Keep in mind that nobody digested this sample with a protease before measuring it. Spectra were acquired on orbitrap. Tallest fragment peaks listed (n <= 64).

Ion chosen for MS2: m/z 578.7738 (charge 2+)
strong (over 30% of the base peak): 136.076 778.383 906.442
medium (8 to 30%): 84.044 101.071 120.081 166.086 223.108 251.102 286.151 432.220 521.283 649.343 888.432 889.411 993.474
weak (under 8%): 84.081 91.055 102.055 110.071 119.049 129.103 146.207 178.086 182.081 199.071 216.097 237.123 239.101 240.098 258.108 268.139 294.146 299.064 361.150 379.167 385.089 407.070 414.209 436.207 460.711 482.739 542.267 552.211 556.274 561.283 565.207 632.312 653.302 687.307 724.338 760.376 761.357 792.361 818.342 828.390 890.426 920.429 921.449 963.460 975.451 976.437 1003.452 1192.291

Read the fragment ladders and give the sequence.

Neutral mass 1155.533 Da (precursor m/z 578.7738, 2+).

y series (read from the C-terminus; start 19.018, water plus a proton):
y1 166.086: +147.068 = F
y2 237.123: +71.037 = A
y4 521.283: +284.160 = possibly Q + R (order not shown)
y5 649.343: +128.060 = Q
y6 778.383: +129.040 = E
y7 906.442: +128.059 = Q
y8 993.474: +87.032 = S
Going from the last y ion to the whole peptide (MH+): 163.07 = Y

b ladder (N-terminus first), start = proton (1.007):
b2 251.102: +250.095 = possibly C + F, or S + Y (order not shown)
b? 792.361: +541.259 = residues not identified by this step
b? 920.429: +128.068 = Q
Gap between the last b ion and the whole peptide (MH+, less water): 218.10 = possibly A + F (order not shown)

From b 792.361, y 521.283 and the neutral mass: 156.10 = R

This spectrum was matched to YSQEQRQAF, which has a computed mass of 1155.531 Da.

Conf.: very high
Peak assignments: 84.04 = immonium E-H2O; 101.07 = immonium Q; 102.06 = immonium E; 120.08 = immonium F; 136.08 = immonium Y; 166.09 = y1; 216.10 = internal SQ; 223.11 = a2; 237.12 = y2; 240.10 = internal QE-H2O; 251.10 = b2; 258.11 = internal QE; 361.15 = b3-H2O; 414.21 = internal EQR; 460.71 = b7^2+; 521.28 = y4; 542.27 = internal QEQR; 632.31 = y5-NH3; 649.34 = y5; 760.38 = y6-H2O; 761.36 = y6-NH3; 778.38 = y6; 792.36 = b6; 888.43 = y7-H2O; 889.41 = y7-NH3; 906.44 = y7; 920.43 = b7; 976.44 = y8-NH3; 993.47 = y8